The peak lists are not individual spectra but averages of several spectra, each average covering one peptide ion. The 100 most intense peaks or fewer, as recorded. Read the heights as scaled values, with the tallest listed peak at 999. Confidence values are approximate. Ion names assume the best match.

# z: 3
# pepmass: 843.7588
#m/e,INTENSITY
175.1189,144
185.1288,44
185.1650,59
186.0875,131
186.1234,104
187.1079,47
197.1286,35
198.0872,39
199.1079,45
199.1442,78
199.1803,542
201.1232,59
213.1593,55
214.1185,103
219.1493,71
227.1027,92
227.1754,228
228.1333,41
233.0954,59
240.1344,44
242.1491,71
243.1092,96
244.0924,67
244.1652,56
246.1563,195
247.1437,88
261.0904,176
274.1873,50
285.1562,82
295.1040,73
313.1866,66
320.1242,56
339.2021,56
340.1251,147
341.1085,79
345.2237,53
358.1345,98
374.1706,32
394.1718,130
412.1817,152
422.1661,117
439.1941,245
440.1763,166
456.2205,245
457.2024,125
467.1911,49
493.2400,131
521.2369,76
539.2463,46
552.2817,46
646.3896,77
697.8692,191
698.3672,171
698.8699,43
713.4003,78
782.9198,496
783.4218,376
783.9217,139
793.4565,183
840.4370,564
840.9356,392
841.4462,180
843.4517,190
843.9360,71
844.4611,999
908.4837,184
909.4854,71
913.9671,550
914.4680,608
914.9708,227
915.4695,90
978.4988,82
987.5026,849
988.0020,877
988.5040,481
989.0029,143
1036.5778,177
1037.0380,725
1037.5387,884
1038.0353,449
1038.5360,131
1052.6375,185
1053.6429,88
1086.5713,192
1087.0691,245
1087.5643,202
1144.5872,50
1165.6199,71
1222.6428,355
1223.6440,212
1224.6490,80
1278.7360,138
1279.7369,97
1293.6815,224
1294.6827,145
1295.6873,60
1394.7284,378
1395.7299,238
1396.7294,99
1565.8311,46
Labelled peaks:
| m/z | ion |
|---|---|
| 175.1189 | y1 +R |
| 246.1563 | y2 +A |
| 345.2237 | y3 +V |
| 646.3896 | y6 +STL |
| 793.4565 | y7 +F |
| 908.4837 | y8 +D |
| 1036.5778 | y9 +K |
| 1165.6199 | y10 +E |
| 1222.6428 | y11 +G |
| 1293.6815 | y12 +A |
| 1394.7284 | y13 +T |
| 697.8692 | y13 2+ |
| 782.9198 | y15 2+ +GI |
| 840.4370 | y16 2+ +D |
| 913.9671 | y17 2+ +F |
| 987.5026 | y18 2+ +F |
| 1037.0380 | y19 2+ +V |
| 1086.5713 | y20 2+ +V |
| 244.0924 | b3 +GN(+0.98)A |
| 358.1345 | b4 +N |
| 457.2024 | b5 +V |
| 978.4988 | y18-H2O 2+ |
| 340.1251 | b4-H2O |
| 341.1085 | b4-NH3 |
| 439.1941 | b5-H2O |
| 440.1763 | b5-NH3 |
| 539.2463 | b6-NH3 |
| 185.1650 | int LV-CO |
| 186.0875 | int AN |
| 186.1234 | int NV-CO |
| 199.1442 | int VV |
| 213.1593 | int LV |
| 214.1185 | int NV |
| 219.1493 | int VF-CO |
| 247.1437 | int VF |
| 285.1562 | int ANV |
| 313.1866 | int NVV |
| 320.1242 | int FDG |
| 467.1911 | int FFDG |
| 698.3672 | y13 2+ 13C |
| 698.8699 | y13 2+ 13C2 |
| 783.4218 | y15 2+ 13C |
| 783.9217 | y15 2+ 13C2 |
| 840.9356 | y16 2+ 13C |
| 841.4462 | y16 2+ 13C2 |
| 909.4854 | y8 13C |
| 914.4680 | y17 2+ 13C |
| 914.9708 | y17 2+ 13C2 |
| 915.4695 | y17 2+ 13C3 |
| 988.0020 | y18 2+ 13C |
| 988.5040 | y18 2+ 13C2 |
| 989.0029 | y18 2+ 13C3 |
| 1037.5387 | y19 2+ 13C |
| 1038.0353 | y19 2+ 13C2 |
| 1038.5360 | y19 2+ 13C3 |
| 1087.0691 | y20 2+ 13C |
| 1087.5643 | y20 2+ 13C2 |
| 1223.6440 | y11 13C |
| 1224.6490 | y11 13C2 |
| 1294.6827 | y12 13C |
| 1295.6873 | y12 13C2 |
| 1395.7299 | y13 13C |
| 1396.7294 | y13 13C2 |
Proposed sequence: GN(+0.98)ANVVFFDGITAGEKDFSTLVAR
Match confidence: high
Not ruled out: GNAN(+0.98)VVFFDGITAGEKDFSTLVAR (very low)
Too few site-determining ions to place the modification firmly.
Formula: C113H173N29O37 | Calculated monoisotopic mass: 2528.2547 Da | Share of listed intensity explained: 75% | From protein: Leu/Ile/Val-binding protein (livJ, P0AD96) | Protein positions: 188-211 | Taxon: Escherichia coli | Residues the ladder does not order: G1-A3, G10-I11, S19-L21

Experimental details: The sample is from Escherichia coli. Fragmentation used: HCD.